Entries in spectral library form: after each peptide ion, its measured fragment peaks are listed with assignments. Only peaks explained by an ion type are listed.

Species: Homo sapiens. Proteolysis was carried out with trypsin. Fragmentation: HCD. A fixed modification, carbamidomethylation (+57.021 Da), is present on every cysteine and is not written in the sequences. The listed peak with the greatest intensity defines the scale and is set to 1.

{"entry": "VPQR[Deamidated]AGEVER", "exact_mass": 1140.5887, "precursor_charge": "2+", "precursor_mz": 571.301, "mz_array": [101.071, 102.055, 169.133, 175.119, 197.128, 240.097, 258.109, 304.162, 403.230, 464.236, 513.254, 521.767, 562.791, 589.293, 660.331, 800.390, 817.414, 928.446, 945.477, 1042.527], "intensity_array": [0.230, 0.087, 0.194, 0.304, 0.201, 0.098, 0.117, 0.086, 0.119, 0.077, 0.830, 1.000, 0.103, 0.321, 0.825, 0.183, 0.221, 0.183, 0.179, 0.065], "annotation": ["immonium Q", "immonium E", "a2", "y1", "b2", "AGE-H2O internal", "AGE internal", "y2", "y3", "y8-H2O++", "y9-NH3++", "y9++", "parent-NH3++", "y5", "y6", "y7-NH3", "y7", "y8-NH3", "y8", "y9"]}
Estimated confidence: 0.99

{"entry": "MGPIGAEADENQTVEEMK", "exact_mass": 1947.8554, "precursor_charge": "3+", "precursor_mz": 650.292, "mz_array": [129.066, 129.102, 130.086, 147.113, 155.081, 173.129, 183.149, 187.071, 201.087, 201.123, 211.144, 229.119, 243.109, 245.076, 258.109, 259.092, 268.165, 278.153, 286.122, 298.103, 316.114, 329.144, 339.203, 358.161, 371.211, 389.186, 399.206, 407.196, 423.704, 456.228, 459.208, 468.247, 499.271, 509.257, 518.228, 527.265, 536.239, 635.307, 638.297, 656.307, 727.345, 736.354, 842.370, 846.404, 847.388, 864.414, 961.431, 971.416, 978.454, 1090.473, 1107.505, 1205.504, 1222.529], "intensity_array": [0.105, 0.132, 0.135, 0.238, 0.137, 0.068, 0.598, 0.075, 0.080, 0.079, 0.075, 0.064, 0.082, 0.152, 0.117, 0.112, 0.136, 0.513, 0.415, 0.090, 0.116, 0.060, 0.065, 0.104, 0.538, 0.260, 0.202, 0.249, 0.105, 0.101, 0.092, 0.067, 0.075, 0.063, 0.225, 0.222, 0.625, 0.767, 0.088, 0.239, 0.094, 1.000, 0.188, 0.088, 0.219, 0.196, 0.147, 0.118, 0.211, 0.084, 0.063, 0.067, 0.060], "annotation": ["GA internal", "y1-H2O", "y1-NH3", "y1", "GP internal", "TV-CO internal", "PI-CO internal", "AD internal", "AE internal", "TV internal", "PI internal", "VE internal", "NQ internal", "DE internal", "GAE internal", "EE internal", "GPI internal", "y2", "b3", "EAD-H2O internal", "EAD internal", "GAEA internal", "PIGA internal", "VEE internal", "a4", "y3-H2O", "b4", "y3", "y7-H2O++", "b5", "TVEE internal", "PIGAE internal", "a6", "b6-H2O", "y4-H2O", "b6", "y4", "y5", "b7-H2O", "b7", "b8", "y6", "b9", "y7-H2O", "y7-NH3", "y7", "y8-NH3", "b10", "y8", "y9-NH3", "y9", "y10-NH3", "y10"]}
Estimated confidence: 0.99

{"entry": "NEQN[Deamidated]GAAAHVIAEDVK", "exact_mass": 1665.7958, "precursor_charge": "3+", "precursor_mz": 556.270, "mz_array": [110.071, 129.066, 129.102, 130.086, 147.113, 216.098, 226.082, 228.171, 244.093, 246.181, 355.124, 372.152, 455.753, 526.790, 561.291, 562.306, 590.822, 648.335, 674.373, 703.360, 703.855, 712.361, 773.438, 910.508, 981.542, 1180.631], "intensity_array": [0.160, 0.073, 0.361, 0.192, 0.370, 0.562, 0.326, 0.090, 0.437, 1.000, 0.083, 0.094, 0.150, 0.203, 0.251, 0.206, 0.392, 0.605, 0.275, 0.074, 0.429, 0.063, 0.207, 0.088, 0.079, 0.072], "annotation": ["immonium H", "GA internal", "y1-H2O", "y1-NH3", "y1", "a2", "b2-H2O", "y2-H2O", "b2", "y2", "b3-NH3", "b3", "y8++", "y10++", "y5", "y11++", "y12++", "y13++", "y6", "y14-H2O++", "y14-NH3++", "y14++", "y7", "y8", "y9", "y12"]}
Estimated confidence: 0.99

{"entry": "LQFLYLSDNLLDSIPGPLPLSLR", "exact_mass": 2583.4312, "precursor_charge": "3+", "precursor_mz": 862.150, "mz_array": [136.076, 155.082, 158.092, 173.129, 175.119, 183.149, 199.180, 201.123, 211.143, 225.123, 227.176, 229.119, 230.077, 233.165, 242.150, 249.160, 252.134, 261.159, 276.133, 277.155, 293.189, 298.176, 317.110, 358.209, 365.216, 372.193, 375.237, 389.218, 424.223, 430.192, 502.302, 537.308, 552.281, 568.345, 585.372, 665.367, 698.456, 778.455, 795.510, 852.531, 931.570, 932.562, 949.583, 1207.628], "intensity_array": [0.107, 0.142, 0.023, 0.039, 0.092, 0.149, 0.024, 0.048, 0.076, 0.046, 0.023, 0.023, 0.030, 0.038, 0.248, 0.049, 0.090, 0.069, 0.030, 0.051, 0.032, 0.040, 0.055, 0.028, 0.074, 0.028, 0.026, 0.172, 0.059, 0.072, 0.052, 0.024, 0.031, 0.079, 0.273, 0.041, 0.021, 0.022, 0.082, 0.147, 0.021, 0.069, 1.000, 0.023], "annotation": ["immonium Y", "PG internal", "y1-NH3", "LS-CO internal", "y1", "IP-CO internal", "LL-CO internal", "LS internal", "IP internal", "b2-NH3", "LL internal", "LD internal", "DN internal", "FL-CO internal", "b2", "LY-CO internal", "PGP internal", "FL internal", "QF internal", "LY internal", "y5++", "SIP internal", "SDN internal", "y3-NH3", "IPGP internal", "b3-NH3", "y3", "b3", "FLY internal", "LSDN internal", "b4", "FLYL internal", "QFLY internal", "y5-NH3", "y5", "b5", "y6", "b6", "y7", "y8", "y9-H2O", "y9-NH3", "y9", "b10"]}
Estimated confidence: 0.99

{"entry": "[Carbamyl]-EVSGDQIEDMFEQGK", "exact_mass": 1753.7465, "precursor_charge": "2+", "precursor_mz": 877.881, "mz_array": [120.081, 129.102, 145.061, 147.113, 173.056, 187.108, 204.134, 242.150, 244.093, 260.088, 272.124, 301.113, 314.183, 315.167, 332.193, 341.146, 357.177, 359.156, 388.147, 398.167, 443.226, 461.236, 523.187, 603.781, 608.304, 739.345, 772.354, 854.375, 983.413, 1096.498], "intensity_array": [0.088, 0.222, 0.215, 0.144, 1.000, 0.073, 0.292, 0.085, 0.097, 0.207, 0.331, 0.176, 0.139, 0.141, 0.261, 0.068, 0.132, 0.267, 0.153, 0.102, 0.157, 0.196, 0.064, 0.044, 0.252, 0.217, 0.048, 0.217, 0.452, 0.259], "annotation": ["immonium F", "y1-H2O", "a1", "y1", "b1", "y2-NH3", "y2", "QI internal", "DQ internal", "SGD internal", "b2", "GDQ internal", "y3-H2O", "y3-NH3", "y3", "b3-H2O", "DQI internal", "b3", "SGDQ internal", "b4-H2O", "y4-H2O", "y4", "EDMF internal", "y10-H2O++", "y5", "y6", "b7", "y7", "y8", "y9"]}
Estimated confidence: 0.99